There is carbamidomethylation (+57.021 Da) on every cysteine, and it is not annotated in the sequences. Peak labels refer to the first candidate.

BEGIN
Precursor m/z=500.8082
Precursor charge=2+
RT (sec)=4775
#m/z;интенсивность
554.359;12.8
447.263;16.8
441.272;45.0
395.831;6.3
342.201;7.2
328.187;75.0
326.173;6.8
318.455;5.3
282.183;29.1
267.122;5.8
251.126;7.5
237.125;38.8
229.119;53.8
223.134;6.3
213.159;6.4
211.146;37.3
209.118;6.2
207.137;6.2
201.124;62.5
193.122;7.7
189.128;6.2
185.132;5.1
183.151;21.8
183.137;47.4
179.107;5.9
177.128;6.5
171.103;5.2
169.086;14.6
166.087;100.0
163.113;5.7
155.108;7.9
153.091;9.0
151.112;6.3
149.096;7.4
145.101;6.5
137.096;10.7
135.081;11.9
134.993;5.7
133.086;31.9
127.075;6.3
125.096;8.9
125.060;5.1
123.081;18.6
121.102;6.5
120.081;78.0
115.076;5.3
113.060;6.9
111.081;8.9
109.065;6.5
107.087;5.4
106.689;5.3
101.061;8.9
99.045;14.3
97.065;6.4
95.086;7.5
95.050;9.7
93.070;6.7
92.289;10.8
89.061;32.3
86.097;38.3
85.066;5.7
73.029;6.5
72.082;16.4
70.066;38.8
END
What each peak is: y1 +F at 166.087, y2 +A at 237.125, y4 +PI at 447.263, b2 +DL at 229.119, b3 +V at 328.187, b4 +L at 441.272, b5 +I at 554.359, a2 at 201.124, internal IP-CO at 183.151, internal IP at 211.146, internal LV at 213.159, internal PIA at 282.183, imm(P) at 70.066, imm(V) at 72.082, imm(L/I) at 86.097, imm(F) at 120.081
Possible sequences: {"DLVLIPIAF": 0.99}
Precursor error: +1.4 ppm; Share of listed intensity explained: 60%; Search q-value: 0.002; Taxon: Gibberella zeae; Specificity: one end was not made by the enzyme; Residues the ladder does not order: D1-L2, P6-I7

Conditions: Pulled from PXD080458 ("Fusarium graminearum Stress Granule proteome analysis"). The sample under study is from Fusarium graminearum. Recorded for this sample: extract: stress granule-enriched fraction. The proteins were cleaved with trypsin. Run on Q Exactive.